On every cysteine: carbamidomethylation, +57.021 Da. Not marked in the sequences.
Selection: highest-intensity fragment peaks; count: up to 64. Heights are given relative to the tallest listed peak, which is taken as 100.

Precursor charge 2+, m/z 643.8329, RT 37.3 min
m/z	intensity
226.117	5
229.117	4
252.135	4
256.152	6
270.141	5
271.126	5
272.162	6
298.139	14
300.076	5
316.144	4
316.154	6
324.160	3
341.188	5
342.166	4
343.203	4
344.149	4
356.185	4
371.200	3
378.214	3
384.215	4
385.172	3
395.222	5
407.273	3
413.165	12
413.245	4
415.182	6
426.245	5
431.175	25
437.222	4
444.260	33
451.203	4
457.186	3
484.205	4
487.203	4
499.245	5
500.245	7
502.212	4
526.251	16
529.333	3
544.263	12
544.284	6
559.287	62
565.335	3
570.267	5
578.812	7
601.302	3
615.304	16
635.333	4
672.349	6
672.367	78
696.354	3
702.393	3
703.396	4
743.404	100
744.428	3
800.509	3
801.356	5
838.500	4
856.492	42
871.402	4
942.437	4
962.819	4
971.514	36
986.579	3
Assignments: 743.404 y7 | 672.367 y6 | 559.287 y5 | 856.492 y8 | 971.514 y9 | 444.260 y4 | 431.175 b4 | 526.251 b5-H2O | 615.304 b6 | 298.139 b3-H2O | 544.263 b5 | 413.165 b4-H2O | 316.154 b3 | 426.245 y4-H2O | 229.117 LD internal | 385.172 DATP internal
Peptide: DSLDLALDATPR
Match confidence: 99%
Matched intensity: 69% | Bond coverage: 6 of 11 | Protein: Cobalt-zinc-cadmium resistance protein czcD (czcD, A0A0H3C394) | Protein positions: 242-253 | Precursor neutral mass: 1285.651 Da | Residues the ladder does not order: D1-L3, A9-R12

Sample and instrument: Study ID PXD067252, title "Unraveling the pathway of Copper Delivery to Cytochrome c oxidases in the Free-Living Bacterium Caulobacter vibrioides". Source species: Caulobacter vibrioides NA1000. Sample details: strain: NA1000; material: whole cells. The enzyme used for digestion was trypsin. Acquired on timsTOF Pro.